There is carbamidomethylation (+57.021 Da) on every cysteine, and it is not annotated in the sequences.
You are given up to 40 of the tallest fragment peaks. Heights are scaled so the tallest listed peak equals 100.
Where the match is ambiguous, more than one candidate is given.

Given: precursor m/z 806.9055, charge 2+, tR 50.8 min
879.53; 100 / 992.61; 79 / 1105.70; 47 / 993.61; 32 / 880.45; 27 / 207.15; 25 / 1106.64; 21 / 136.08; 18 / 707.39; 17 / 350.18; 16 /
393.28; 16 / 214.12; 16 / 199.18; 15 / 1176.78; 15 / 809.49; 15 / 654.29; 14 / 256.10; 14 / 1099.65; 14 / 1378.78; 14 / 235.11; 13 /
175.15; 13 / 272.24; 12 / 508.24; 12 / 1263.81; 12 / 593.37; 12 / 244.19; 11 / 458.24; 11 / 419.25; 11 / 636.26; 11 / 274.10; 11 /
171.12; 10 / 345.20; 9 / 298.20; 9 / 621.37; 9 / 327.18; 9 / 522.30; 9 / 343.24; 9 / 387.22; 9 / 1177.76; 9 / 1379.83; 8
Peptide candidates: {"AYDSALLATNAEFAR": "almost certain, 99%"}
Share of listed intensity explained: 73% | Bonds covered: 11 of 14 | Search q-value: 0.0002 | From protein: Trichohyalin-plectin-homology domain-containing protein (Tb11.01.2800, Q383H7) | Species: Trypanosoma brucei | Precursor neutral mass: 1611.796 Da
Ions assigned:
m/z 136.08: imm Y
m/z 175.15: y1
m/z 207.15: a2
m/z 235.11: b2
m/z 350.18: b3
m/z 393.28: y3
m/z 419.25: b4-H2O
m/z 508.24: b5
m/z 522.30: y4
m/z 593.37: y5
m/z 621.37: b6
m/z 707.39: y6
m/z 879.53: y8
m/z 880.45: y8 isotope
m/z 992.61: y9
m/z 993.61: y9 isotope
m/z 1105.70: y10
m/z 1106.64: y10 isotope
m/z 1176.78: y11
m/z 1177.76: y11 isotope
m/z 1263.81: y12
m/z 1378.78: y13
m/z 1379.83: y13 isotope

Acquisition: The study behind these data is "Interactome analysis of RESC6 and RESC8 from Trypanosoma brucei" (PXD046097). Taxonomy: Trypanosoma brucei. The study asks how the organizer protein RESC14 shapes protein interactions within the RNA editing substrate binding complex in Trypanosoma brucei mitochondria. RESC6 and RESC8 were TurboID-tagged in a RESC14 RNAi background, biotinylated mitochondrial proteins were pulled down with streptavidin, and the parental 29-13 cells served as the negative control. Digest: trypsin. Spectra from Orbitrap Fusion Lumos, fragmentation method HCD. Fragment tolerance: 0.5 m/z.